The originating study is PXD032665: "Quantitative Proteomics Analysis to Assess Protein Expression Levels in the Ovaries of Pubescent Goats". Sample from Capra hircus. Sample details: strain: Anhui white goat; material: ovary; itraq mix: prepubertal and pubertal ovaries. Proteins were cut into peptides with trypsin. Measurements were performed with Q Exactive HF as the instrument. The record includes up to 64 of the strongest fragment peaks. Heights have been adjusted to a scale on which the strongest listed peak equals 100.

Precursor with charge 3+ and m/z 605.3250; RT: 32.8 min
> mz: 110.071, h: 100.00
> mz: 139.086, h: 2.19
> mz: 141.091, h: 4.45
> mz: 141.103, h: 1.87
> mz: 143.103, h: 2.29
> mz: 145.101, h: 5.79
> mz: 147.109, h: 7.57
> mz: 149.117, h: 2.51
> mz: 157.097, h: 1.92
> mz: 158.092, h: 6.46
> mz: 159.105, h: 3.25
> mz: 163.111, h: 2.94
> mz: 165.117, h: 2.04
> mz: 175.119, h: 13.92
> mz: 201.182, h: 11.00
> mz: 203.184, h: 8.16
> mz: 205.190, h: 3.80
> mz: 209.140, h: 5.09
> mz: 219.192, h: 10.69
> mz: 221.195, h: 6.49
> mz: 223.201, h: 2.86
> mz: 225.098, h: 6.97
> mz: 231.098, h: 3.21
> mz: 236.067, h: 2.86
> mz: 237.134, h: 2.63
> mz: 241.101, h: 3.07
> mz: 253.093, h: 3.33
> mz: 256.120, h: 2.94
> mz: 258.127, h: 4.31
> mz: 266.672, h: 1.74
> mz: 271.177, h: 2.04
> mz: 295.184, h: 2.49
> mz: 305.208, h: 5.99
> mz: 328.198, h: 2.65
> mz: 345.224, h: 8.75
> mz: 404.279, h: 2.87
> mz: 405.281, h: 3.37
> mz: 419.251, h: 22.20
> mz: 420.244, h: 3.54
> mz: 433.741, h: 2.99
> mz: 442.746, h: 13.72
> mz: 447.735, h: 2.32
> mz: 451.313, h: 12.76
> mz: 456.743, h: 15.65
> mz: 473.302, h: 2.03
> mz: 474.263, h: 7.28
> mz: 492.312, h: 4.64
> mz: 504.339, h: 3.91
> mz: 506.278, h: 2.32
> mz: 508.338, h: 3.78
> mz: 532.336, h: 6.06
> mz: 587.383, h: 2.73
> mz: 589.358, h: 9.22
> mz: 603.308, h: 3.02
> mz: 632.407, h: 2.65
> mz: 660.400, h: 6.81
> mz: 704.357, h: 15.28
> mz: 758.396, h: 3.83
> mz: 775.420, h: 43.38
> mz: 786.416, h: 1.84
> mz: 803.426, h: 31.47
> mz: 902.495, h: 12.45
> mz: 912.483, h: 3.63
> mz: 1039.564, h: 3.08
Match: [iTRAQ8plex]-NLGADHVVTEEGLR 0.99
Calculated monoisotopic mass: 1812.9637 Da
Precursor error: -5.8 ppm
Share of listed intensity explained: 72%
Cleavages seen: 12 of 13
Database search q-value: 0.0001
Stretches of unproven order: G12-L13
Assignments:
imm. H: 110.071
y1-NH3: 158.092
y1: 175.119
int(HV-CO): 209.140
int(DH-CO): 225.098
int(TE): 231.098
int(HV): 237.134
int(DH): 253.093
y2-NH3: 271.177
y3-NH3: 328.198
y3: 345.224
b1: 419.251
y8-H2O²⁺: 442.746
b6-H2O²⁺: 447.735
b6²⁺: 456.743
y4: 474.263
a2: 504.339
b7²⁺: 506.278
b2: 532.336
b3: 589.358
y5: 603.308
a4: 632.407
b4: 660.400
y6: 704.357
b5-NH3: 758.396
b5: 775.420
y7: 803.426
y8: 902.495
b6: 912.483
y9: 1039.564